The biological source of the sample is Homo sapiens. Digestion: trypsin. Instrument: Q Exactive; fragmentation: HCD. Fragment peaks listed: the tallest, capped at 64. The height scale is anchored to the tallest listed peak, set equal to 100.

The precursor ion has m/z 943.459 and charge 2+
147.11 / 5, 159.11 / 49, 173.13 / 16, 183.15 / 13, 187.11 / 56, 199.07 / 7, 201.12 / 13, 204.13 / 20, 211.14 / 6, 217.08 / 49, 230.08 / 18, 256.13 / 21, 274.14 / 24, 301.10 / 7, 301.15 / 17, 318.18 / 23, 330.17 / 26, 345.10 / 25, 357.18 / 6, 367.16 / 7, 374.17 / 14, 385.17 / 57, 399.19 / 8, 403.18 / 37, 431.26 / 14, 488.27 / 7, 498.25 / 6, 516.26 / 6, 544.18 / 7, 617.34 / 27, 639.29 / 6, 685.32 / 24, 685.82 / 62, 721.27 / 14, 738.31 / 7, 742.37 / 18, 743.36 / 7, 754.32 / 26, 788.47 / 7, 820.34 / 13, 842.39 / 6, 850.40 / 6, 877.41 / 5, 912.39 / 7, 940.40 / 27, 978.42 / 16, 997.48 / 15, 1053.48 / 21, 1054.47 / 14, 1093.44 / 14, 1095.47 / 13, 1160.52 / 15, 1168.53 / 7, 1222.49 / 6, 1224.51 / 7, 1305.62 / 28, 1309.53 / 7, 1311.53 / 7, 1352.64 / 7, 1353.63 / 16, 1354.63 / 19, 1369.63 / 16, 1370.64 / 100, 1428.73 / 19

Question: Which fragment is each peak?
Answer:
147.11: y1
159.11: a2
183.15: int LP-CO
187.11: b2
199.07: int SE-H2O
204.13: y2
211.14: int LP
217.08: int SE
256.13: b3-H2O
274.14: b3
301.10: int M[Dioxidation]H
301.15: y3-NH3
318.18: y3
330.17: int SEL
374.17: int PIM[Dioxidation]
385.17: b4-H2O
403.18: b4
431.26: y4
488.27: a5
498.25: b5-H2O
516.26: b5
544.18: int M[Dioxidation]HQD
617.34: y5
639.29: int PIM[Dioxidation]HQ
685.82: y11^2
742.37: y12^2
754.32: int PIM[Dioxidation]HQD
850.40: y14^2
997.48: y8
1160.52: y9
1352.64: y11-H2O
1353.63: y11-NH3
1354.63: y11-NH3 isotope
1370.64: y11

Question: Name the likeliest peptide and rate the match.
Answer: SVSELPIM[Dioxidation]HQDWLNGK, fairly confident

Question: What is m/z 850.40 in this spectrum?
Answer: m/z 850.40 is y14^2: the last 14 residues (SELPIMHQDWLNGK), charge 2+.